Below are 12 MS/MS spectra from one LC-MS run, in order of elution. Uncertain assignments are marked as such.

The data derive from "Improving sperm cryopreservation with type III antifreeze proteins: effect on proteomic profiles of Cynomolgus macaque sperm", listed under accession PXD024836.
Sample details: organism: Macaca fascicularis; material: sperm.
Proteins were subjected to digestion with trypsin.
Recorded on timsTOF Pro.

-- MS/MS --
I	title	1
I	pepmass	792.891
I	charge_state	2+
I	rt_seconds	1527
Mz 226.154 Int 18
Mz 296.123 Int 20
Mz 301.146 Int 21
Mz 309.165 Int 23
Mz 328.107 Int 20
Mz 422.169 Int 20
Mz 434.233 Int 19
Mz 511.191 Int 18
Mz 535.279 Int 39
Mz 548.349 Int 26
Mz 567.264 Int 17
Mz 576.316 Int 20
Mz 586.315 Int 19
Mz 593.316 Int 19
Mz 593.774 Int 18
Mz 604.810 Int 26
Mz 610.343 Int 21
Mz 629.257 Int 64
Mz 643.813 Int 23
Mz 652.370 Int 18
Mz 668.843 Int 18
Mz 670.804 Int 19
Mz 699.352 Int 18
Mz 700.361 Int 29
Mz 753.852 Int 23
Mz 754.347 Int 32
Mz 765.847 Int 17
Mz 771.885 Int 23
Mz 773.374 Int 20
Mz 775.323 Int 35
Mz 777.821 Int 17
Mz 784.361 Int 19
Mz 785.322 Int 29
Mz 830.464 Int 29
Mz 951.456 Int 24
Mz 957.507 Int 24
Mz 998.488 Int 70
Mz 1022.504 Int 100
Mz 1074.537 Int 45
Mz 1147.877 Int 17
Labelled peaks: 1022.504 [y8]
Proposed peptides:
- YSAAGLPVEHHTFR	0.60

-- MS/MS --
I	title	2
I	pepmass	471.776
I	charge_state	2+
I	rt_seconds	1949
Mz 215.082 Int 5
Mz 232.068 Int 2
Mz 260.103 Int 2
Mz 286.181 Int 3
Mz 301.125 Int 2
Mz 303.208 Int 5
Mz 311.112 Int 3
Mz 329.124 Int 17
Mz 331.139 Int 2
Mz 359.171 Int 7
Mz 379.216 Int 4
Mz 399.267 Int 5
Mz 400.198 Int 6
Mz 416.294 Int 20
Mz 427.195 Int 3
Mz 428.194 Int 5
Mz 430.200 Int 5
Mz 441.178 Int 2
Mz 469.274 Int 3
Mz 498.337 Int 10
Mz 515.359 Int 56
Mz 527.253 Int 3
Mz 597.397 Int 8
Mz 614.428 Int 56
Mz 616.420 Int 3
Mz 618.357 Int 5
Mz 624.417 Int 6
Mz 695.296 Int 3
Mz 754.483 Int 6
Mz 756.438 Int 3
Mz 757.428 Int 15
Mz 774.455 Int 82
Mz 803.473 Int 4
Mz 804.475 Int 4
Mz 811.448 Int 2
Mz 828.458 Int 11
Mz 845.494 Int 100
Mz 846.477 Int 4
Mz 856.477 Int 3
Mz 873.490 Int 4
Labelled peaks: 845.494 [y7], 774.455 [y6], 515.359 [y4], 614.428 [y5], 416.294 [y3], 329.124 [b3], 757.428 [y6-NH3], 828.458 [y7-NH3], 498.337 [y4-NH3], 597.397 [y5-NH3], 359.171 [C[+57.0215]VV internal], 400.198 [a4], 399.267 [y3-NH3], 428.194 [b4], 303.208 [y2], 379.216 [y6-NH3 2+], 286.181 [y2-NH3], 527.253 [b5], 311.112 [b3-H2O], 331.139 [AC[+57.0215]V internal], 301.125 [a3], 260.103 [C[+57.0215]V internal]
Proposed peptides:
- PAC[+57.0215]VVLKR	0.99

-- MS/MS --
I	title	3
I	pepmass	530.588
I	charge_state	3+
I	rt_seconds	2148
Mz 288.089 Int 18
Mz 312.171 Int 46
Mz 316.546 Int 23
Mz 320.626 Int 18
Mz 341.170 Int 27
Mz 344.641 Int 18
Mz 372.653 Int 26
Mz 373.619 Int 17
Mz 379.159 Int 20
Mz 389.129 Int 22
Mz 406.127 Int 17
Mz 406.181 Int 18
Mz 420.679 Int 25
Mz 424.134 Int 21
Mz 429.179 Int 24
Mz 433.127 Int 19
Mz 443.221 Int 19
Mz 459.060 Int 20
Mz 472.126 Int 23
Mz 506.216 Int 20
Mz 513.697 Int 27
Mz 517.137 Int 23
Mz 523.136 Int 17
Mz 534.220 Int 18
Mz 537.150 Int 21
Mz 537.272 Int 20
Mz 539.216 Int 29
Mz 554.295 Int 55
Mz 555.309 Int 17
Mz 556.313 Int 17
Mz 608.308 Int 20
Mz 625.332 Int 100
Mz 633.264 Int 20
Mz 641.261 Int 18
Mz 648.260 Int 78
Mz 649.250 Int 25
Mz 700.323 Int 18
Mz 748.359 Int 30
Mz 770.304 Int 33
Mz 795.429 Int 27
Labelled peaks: none made
Proposed peptides: not identified

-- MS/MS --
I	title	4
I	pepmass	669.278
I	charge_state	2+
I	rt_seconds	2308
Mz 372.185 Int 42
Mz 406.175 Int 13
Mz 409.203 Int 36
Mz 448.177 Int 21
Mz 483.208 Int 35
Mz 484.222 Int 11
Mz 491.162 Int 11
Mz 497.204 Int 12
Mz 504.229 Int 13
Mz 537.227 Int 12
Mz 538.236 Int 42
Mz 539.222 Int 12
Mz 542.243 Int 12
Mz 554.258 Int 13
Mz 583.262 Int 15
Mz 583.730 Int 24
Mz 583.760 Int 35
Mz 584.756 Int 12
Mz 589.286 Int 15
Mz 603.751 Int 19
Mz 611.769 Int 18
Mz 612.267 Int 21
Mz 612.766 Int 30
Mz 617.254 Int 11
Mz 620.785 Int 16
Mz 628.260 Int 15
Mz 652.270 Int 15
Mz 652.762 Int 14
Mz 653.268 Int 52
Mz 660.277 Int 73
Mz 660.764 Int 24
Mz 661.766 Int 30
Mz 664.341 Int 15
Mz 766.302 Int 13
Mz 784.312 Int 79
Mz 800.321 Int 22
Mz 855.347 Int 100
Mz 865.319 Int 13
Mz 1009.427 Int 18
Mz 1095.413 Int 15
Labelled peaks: 855.347 [y7], 784.312 [y6], 660.277 [p-H2O 2+], 653.268 [y5], 538.236 [y4], 409.203 [y3], 483.208 [y8-H2O 2+], 612.766 [y11 2+ 2nd isotope], 660.764 [p-NH3 2+], 800.321 [b8], 612.267 [y11 2+ isotope], 611.769 [y11 2+], 583.262 [y10 2+], 554.258 [b6], 766.302 [y6-H2O], 537.227 [b6-NH3]
Proposed peptides:
- DGVT[-18.0106]QAMDEFDK	0.65
- D[-18.0106]GVTQAMDEFDK	0.20

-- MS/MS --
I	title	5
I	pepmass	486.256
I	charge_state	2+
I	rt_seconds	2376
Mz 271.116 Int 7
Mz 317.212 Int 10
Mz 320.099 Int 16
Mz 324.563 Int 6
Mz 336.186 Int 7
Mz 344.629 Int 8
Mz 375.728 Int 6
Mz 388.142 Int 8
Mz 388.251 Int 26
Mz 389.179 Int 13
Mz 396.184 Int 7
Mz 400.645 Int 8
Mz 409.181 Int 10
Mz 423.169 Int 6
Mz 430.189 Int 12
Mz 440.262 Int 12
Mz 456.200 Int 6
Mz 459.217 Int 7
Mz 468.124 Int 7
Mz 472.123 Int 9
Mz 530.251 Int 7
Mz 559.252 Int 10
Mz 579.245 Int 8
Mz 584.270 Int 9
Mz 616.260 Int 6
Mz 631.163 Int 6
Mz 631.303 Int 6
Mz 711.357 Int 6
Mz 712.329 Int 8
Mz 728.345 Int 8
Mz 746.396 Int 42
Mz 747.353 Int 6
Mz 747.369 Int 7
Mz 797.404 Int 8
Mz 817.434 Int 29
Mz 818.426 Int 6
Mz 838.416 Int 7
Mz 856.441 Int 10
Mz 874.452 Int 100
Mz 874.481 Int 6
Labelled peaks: 874.452 [y10], 746.396 [y8], 817.434 [y9], 388.251 [y4], 317.212 [y3], 856.441 [y10-H2O], 336.186 [y7-H2O 2+]
Proposed peptides:
- PGAGSDVAGIK	0.99

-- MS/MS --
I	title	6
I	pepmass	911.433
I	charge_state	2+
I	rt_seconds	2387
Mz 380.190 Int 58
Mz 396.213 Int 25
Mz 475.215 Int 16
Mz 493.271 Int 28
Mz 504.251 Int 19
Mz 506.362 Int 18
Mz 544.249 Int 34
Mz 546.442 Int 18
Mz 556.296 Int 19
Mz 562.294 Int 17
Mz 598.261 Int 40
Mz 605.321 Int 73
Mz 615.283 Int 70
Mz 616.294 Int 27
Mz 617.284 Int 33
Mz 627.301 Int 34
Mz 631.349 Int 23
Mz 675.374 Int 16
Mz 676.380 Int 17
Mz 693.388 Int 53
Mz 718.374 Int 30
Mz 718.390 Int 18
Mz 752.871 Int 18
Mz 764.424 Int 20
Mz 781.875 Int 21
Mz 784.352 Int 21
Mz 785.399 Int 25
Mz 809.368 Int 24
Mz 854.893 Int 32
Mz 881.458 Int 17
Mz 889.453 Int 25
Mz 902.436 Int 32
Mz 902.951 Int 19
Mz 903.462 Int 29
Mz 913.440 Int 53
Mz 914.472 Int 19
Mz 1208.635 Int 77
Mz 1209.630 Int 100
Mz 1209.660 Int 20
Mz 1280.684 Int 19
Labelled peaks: none made
Proposed peptides: unidentified

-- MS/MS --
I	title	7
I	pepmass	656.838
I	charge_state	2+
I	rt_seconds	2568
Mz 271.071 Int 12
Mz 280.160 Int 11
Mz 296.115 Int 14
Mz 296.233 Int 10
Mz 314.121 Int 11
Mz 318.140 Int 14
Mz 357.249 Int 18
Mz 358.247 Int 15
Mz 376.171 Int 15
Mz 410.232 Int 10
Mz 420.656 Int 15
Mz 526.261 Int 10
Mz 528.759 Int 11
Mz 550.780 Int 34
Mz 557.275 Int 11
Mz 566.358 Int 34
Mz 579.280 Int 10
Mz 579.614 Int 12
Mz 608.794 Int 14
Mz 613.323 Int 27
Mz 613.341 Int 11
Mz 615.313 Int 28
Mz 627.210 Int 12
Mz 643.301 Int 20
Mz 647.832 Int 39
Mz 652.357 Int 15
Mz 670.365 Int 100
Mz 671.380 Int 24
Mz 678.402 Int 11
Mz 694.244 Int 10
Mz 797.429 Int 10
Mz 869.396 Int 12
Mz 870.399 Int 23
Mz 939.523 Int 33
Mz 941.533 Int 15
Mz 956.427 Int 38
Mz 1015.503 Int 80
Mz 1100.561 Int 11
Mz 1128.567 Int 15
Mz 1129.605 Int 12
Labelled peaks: 670.365 [y6], 1015.503 [y9], 647.832 [p-H2O 2+], 956.427 [b9], 615.313 [a6], 613.323 [y11 2+], 643.301 [b6], 357.249 [y3], 1128.567 [y10], 652.357 [y6-H2O], 280.160 [b3-H2O]
Proposed peptides:
- SPIDT[-18.0106]FPTDPIK	0.25
- SPID[-18.0106]TFPTDPIK	0.15

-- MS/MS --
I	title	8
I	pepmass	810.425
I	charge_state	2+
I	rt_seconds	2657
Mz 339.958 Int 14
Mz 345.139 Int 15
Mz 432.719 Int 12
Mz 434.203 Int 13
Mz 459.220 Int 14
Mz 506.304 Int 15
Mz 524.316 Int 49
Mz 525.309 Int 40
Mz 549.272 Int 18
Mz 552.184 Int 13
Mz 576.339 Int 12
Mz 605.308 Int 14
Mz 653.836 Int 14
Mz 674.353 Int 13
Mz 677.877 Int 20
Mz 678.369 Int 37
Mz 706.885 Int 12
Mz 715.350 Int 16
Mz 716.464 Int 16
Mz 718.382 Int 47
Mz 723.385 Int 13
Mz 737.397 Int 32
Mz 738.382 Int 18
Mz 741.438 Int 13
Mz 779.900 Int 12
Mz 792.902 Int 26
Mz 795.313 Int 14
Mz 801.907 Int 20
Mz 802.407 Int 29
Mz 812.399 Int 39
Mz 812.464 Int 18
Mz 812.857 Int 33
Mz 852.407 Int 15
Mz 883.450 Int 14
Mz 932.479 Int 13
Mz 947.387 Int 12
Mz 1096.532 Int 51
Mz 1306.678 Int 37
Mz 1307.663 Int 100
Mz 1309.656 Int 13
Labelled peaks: 1096.532 [y9], 524.316 [b5], 1306.678 [y11], 737.397 [y6], 802.407 [p-NH3 2+ isotope], 801.907 [p-NH3 2+], 506.304 [b5-H2O], 852.407 [y7], 653.836 [y11 2+], 883.450 [b8], 605.308 [y10 2+], 723.385 [b13 2+]
Proposed peptides:
- GQKPLPFDSLNTFR	0.85

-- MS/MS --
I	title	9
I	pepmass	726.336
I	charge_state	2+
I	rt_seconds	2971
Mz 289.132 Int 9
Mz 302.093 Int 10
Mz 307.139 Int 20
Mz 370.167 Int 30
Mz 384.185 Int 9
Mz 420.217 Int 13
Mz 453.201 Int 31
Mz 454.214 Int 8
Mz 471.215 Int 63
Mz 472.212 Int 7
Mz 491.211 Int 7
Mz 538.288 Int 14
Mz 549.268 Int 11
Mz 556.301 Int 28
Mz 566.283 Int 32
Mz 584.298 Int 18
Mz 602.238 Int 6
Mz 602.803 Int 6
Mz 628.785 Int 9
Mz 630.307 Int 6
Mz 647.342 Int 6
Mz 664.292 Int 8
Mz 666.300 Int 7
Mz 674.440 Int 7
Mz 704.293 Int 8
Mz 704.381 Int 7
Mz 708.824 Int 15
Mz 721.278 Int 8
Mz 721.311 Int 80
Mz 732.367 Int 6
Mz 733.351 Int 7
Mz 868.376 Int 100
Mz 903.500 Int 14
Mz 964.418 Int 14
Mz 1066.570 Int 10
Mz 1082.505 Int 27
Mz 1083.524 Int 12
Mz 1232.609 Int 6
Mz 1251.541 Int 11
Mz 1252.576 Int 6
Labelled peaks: 868.376 [y7], 471.215 [b6], 566.283 [b7-H2O], 453.201 [b6-H2O], 584.298 [b7], 384.185 [b5]
Proposed peptides:
- SAAPGSLGYQWLSD	0.40

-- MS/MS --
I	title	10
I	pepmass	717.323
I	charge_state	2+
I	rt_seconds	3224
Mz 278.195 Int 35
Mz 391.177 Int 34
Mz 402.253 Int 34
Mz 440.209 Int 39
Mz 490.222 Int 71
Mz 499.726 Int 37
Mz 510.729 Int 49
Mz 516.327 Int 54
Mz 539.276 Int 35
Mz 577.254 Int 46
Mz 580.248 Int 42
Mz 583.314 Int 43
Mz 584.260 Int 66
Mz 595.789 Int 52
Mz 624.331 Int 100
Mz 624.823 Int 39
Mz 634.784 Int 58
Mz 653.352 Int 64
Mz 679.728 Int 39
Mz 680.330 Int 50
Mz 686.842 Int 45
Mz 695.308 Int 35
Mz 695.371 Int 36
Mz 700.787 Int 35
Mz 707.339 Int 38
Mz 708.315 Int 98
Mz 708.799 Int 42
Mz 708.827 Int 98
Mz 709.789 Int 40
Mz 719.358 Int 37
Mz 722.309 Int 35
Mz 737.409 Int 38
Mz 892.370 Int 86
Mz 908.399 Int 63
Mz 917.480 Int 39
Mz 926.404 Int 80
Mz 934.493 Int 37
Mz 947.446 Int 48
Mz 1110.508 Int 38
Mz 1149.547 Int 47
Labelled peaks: 708.315 [p-H2O 2+], 708.827 [p-NH3 2+], 926.404 [b8], 490.222 [y5-H2O], 584.260 [b11 2+], 908.399 [b8-H2O], 634.784 [b12 2+], 1110.508 [b10]
Proposed peptides:
- GPQLFHMDPSGTF	0.30

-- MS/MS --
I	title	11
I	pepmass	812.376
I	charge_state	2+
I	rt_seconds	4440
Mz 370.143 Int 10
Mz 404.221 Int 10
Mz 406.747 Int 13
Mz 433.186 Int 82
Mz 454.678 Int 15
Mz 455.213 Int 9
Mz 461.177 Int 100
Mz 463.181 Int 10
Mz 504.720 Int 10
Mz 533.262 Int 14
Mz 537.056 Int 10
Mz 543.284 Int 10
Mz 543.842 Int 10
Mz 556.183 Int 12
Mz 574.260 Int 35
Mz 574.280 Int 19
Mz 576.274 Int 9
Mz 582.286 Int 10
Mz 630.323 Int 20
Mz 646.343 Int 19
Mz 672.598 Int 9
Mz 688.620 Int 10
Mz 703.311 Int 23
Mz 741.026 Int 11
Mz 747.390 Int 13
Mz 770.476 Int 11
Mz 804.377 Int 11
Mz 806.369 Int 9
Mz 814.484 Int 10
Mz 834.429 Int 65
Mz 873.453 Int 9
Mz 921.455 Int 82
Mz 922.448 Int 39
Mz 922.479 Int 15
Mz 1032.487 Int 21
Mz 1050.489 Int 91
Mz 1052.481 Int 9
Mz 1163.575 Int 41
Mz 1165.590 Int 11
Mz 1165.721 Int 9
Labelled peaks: 461.177 [b4], 1050.489 [y9], 921.455 [y8], 433.186 [a4], 834.429 [y7], 1163.575 [y10], 574.260 [b5], 703.311 [b6], 1032.487 [y9-H2O], 630.323 [y11-NH3 2+], 646.343 [y5], 533.262 [y4], 747.390 [y6], 404.221 [y3], 582.286 [y10 2+]
Proposed peptides:
- C[+39.9949]FGLIESSTLEQTR	0.70

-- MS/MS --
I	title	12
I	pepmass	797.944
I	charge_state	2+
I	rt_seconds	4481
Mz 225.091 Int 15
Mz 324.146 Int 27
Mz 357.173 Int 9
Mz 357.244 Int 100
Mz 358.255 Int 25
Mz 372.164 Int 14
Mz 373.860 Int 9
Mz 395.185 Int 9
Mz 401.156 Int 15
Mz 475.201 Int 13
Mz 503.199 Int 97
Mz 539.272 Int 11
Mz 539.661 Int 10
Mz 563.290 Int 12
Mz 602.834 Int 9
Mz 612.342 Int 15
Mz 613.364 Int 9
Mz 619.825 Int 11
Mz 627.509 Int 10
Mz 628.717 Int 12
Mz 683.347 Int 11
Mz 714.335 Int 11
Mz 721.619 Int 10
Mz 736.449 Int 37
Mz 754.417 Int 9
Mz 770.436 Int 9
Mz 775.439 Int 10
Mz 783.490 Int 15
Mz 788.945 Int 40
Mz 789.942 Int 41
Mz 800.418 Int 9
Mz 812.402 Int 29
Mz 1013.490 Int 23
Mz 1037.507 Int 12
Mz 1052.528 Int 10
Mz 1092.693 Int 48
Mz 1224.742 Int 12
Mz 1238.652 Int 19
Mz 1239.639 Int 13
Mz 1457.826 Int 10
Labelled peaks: 357.244 [y3], 503.199 [b4], 1092.693 [y10], 788.945 [p-H2O 2+], 812.402 [b7], 1238.652 [b11], 783.490 [y7], 225.091 [b2], 372.164 [b3], 563.290 [b10 2+], 619.825 [b11 2+], 1457.826 [y13]
Proposed peptides:
- HSFMPIVAELIPLK	0.85